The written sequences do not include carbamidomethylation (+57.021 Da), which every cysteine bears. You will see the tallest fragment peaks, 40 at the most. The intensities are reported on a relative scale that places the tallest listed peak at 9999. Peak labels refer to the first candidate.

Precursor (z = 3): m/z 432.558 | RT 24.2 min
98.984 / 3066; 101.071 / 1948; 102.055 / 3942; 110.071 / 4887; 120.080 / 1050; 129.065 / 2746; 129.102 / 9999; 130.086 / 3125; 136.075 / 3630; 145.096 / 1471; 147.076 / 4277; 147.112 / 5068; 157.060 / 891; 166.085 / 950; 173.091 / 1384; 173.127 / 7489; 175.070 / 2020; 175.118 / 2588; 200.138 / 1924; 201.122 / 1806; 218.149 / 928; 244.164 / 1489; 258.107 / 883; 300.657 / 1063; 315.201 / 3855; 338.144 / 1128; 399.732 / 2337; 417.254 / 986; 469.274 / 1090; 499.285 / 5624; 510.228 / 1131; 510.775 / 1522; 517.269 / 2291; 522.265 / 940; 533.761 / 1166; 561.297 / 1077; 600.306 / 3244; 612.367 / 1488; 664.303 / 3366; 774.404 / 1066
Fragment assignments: y1 (147.11), y2 (218.15), y3 (315.20), y5 (499.29), y6 (612.37), y10²⁺ (510.78), y11²⁺ (561.30), b2 (175.07), y1-H2O (129.10), y1-NH3 (130.09), y2-H2O (200.14), y2-NH3 (201.12), b2-H2O (157.06), b3-H2O (258.11), a2 (147.08), internal AEH (338.14), immonium E (102.06), immonium H (110.07)
Best candidate: SSTAAEHIPSPAK [0.99]
Modifications: none
Theoretical neutral mass: 1294.6517 Da
Bonds covered: 7 of 12
Species: Sparus aurata
Neutral mass: 1294.652 Da
Residues the ladder does not order: A4-H7, P9-S10

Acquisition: Organism(s): Sparus aurata. Conditions of this sample: material: skin mucus; treatment: repeated net-handling. The digest was prepared with trypsin. MS/MS acquired on Q Exactive.